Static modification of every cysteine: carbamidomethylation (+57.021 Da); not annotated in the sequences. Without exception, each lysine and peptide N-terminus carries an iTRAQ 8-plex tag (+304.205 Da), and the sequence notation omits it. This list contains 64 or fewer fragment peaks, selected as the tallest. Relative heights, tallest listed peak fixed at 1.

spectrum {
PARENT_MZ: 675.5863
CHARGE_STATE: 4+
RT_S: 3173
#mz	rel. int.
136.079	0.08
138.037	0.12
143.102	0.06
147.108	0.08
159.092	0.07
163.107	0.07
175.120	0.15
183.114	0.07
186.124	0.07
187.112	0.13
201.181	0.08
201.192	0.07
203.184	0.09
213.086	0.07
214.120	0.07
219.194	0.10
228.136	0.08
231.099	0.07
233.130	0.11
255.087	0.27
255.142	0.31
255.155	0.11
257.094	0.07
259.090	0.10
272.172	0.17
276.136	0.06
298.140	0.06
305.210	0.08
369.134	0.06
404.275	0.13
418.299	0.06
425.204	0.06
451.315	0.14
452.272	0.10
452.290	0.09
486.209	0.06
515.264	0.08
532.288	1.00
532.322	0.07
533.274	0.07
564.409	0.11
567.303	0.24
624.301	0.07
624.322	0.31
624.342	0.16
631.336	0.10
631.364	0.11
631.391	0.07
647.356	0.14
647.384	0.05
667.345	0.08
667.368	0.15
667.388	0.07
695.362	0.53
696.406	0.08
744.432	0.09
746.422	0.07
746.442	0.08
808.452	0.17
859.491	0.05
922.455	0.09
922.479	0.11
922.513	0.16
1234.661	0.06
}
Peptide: FDGALNVDVTEFQTNLVPYPR
Reliability: tentative
Could also be: FDGAINVDVTEFQTNLVPYPR, speculative
The I/L forms fit the peaks equally well.
Annotation for the first candidate:
532.288 y4
695.362 b4
255.142 y2-NH3
624.322 b3
567.303 b2
272.172 y2
808.452 b5
175.120 y1
667.368 a4
631.364 y5
922.479 b6
452.272 b1
744.432 y6
228.136 internal-LN
305.210 tag ion
515.264 y4-NH3
214.120 internal-NV
213.086 internal-TE-H2O
231.099 internal-TE
186.124 internal-NV-CO
276.136 internal-FQ
1234.661 y10

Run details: Derived from Arachis hypogaea. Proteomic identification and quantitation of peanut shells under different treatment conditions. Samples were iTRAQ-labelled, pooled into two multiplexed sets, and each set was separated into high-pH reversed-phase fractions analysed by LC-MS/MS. Sample details: run type: fraction series; material: shell; extract: high-pH reversed-phase peptide fraction; itraq channels: mixed treatment conditions. Digested with trypsin. What were the spectra measured on? TripleTOF 5600.